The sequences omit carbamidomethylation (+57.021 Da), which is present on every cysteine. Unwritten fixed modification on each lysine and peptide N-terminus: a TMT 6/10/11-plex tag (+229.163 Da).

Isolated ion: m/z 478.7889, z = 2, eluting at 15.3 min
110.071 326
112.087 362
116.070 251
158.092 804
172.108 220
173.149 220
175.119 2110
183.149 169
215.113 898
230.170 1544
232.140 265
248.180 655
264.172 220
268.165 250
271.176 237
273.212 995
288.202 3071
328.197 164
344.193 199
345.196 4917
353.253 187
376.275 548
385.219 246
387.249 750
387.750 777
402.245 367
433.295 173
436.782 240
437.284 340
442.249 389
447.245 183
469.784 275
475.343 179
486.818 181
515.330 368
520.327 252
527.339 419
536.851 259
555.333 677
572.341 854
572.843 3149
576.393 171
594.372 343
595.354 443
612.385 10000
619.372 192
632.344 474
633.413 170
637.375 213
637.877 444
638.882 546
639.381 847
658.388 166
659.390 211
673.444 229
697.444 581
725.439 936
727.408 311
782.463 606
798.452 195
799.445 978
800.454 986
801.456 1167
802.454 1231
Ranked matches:
1. DPIGIGR (almost certain)
PTMs: only the fixed ones; Matched intensity: 53%; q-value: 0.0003; From protein: Amidohydrolase-related domain-containing protein (CTHT_0019320, G0S318); Position in protein: 100-106; Species: Chaetomium thermophilum; Precursor neutral mass: 955.563 Da; Residues whose order the peaks leave open: G4-I5
Fragment ions: Imm-R-NH3 at 112.087, y1-NH3+ at 158.092, y1+ at 175.119, y2-NH3+ at 215.113, tag ion at 230.170, y2+ at 232.140, internal PIG at 268.165, y3-NH3+ at 328.197, b1+ at 345.196, y4-NH3+ at 385.219, y4+ at 402.245, b2+ at 442.249, p-H2O++ at 469.784, y5+ at 515.330, a3+ at 527.339, b3+ at 555.333, y6-NH3+ at 595.354, y6+ at 612.385, a5+ at 697.444, b5+ at 725.439, b6+ at 782.463

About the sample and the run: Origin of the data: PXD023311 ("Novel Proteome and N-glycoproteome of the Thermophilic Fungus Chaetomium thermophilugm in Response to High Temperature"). Sample organism: Thermochaetoides thermophila. Conditions of this sample: strain: CGMCC 3.17990; material: mycelium; medium: CCM medium; time: 3 days growth; temperature: 30, 50 and 55 °C mixed in one TMT set; fraction: 4. Protease used: trypsin. These are HCD spectra acquired on Q Exactive Plus.